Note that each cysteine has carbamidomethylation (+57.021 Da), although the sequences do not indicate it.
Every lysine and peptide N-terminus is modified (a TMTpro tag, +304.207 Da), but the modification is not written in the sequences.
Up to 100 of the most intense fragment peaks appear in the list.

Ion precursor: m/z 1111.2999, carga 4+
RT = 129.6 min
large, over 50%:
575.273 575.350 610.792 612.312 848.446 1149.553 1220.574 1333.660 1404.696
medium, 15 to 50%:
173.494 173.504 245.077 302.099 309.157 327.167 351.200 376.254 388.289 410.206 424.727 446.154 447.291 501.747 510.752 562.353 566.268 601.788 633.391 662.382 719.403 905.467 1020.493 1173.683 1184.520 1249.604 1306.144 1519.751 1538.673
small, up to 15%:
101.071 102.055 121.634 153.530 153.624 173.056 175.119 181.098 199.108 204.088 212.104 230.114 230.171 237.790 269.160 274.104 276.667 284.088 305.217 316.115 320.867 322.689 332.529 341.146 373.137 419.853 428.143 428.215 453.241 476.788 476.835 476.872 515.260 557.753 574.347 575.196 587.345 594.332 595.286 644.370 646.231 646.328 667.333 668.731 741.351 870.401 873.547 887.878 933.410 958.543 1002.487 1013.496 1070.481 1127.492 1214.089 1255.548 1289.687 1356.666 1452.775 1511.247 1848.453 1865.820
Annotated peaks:
  175.119 y1
  181.098 y3++
  515.260 y5
  612.312 y6
  741.351 y7
  870.401 y8
  1070.481 y10
  1127.492 y11
  1184.520 y12
  1255.548 y13
  1538.673 y16
  1865.820 y19
  933.410 y19++
  1214.089 y21++
  1249.604 y22++
  1306.144 y23++
  1356.666 y24++
  1519.751 y27++
  1013.496 y27+++
  376.254 b1
  447.291 b2
  575.350 b3
  662.382 b4
  719.403 b5
  848.446 b6
  905.467 b7
  1020.493 b8
  1220.574 b10
  1333.660 b11
  1404.696 b12
  1452.775 b23++
  595.286 y6-NH3
  1511.247 y27-NH3++
  644.370 b4-H2O
  1002.487 b8-H2O
  173.056 internal GD
  199.108 internal PT
  212.104 internal PGG
  230.114 internal TQ
  245.077 internal DE
  274.104 internal SGE
  284.088 internal EGD-H2O
  302.099 internal EGD
  309.157 internal PPGG
  316.115 internal DEA
  327.167 internal PTQ
  341.146 internal PGGE
  373.137 internal GDEA
  428.215 internal PTQT
  562.353 internal EK
  633.391 internal AEK
  101.071 immonium Q
  102.055 immonium E
  305.217 intact tag
Proposed peptides:
- AAQSGEGDEALAPTQTLAEKPTEGPEAGGAEEEPPGGER [99%]
Mods: only the fixed ones
Intensity explained: 63%
Cleavages seen: 27 of 38
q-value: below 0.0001
Protein: STE20-like serine/threonine-protein kinase (Slk, O54988)
Residues: 563-601
Species: Mus musculus

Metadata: Species of origin: Mus musculus. The study tests whether the microbial metabolite imidazole propionate (ImP) drives atherosclerosis through the imidazoline-1 receptor in myeloid cells. Mouse bone marrow-derived macrophages and embryonic fibroblasts were treated in vitro with or without ImP (10 µM), with or without the receptor antagonist AGN192403, for 3 h, then analysed by proteomics and phosphoproteomics. Protein cleavage by trypsin. The instrument was Orbitrap Fusion, and the fragmentation method was HCD.